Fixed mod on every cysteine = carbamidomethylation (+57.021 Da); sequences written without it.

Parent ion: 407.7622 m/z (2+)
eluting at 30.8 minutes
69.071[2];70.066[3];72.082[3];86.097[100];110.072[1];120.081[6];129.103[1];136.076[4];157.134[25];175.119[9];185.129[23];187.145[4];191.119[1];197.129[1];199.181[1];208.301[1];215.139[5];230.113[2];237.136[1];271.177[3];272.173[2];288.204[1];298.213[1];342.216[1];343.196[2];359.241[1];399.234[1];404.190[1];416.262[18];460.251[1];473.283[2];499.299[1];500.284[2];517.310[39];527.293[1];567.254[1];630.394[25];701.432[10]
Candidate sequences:
- LAITGAIR (99%)
Modified residues: none | Elemental formula: C36H67N11O10 | Monoisotopic mass: 813.5072 Da | Matched intensity: 89% | Backbone bonds with an ion: 7 of 7 | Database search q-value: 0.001 | Residues the ladder does not order: none
Peaks accounted for:
y1 +R 175.119
y2 +I 288.204
y3 +A 359.241
y4 +G 416.262
y5 +T 517.310
y6 +I 630.394
y7 +A 701.432
b2 +LA 185.129
b3 +I 298.213
y2-17 271.177
y3-17 342.216
y4-17 399.234
y5-18 499.299
y5-17 500.284
a2 157.134
int IT-28 187.145
int IT-18 197.129
int IT 215.139
int TGA 230.113
int AITG 343.196
imm(L/I) 86.097

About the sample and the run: Sample species: Burkholderia sp. H5.7(2011). The sample: strain: SRS-46; genome: SAMN08567954; material: cells; treatment: untreated (no uranium); dose: 0 µM uranium; time: 1 day; medium: 4 M medium with 0.04% yeast extract. Proteolysis was carried out with trypsin. MS instrument: Q Exactive.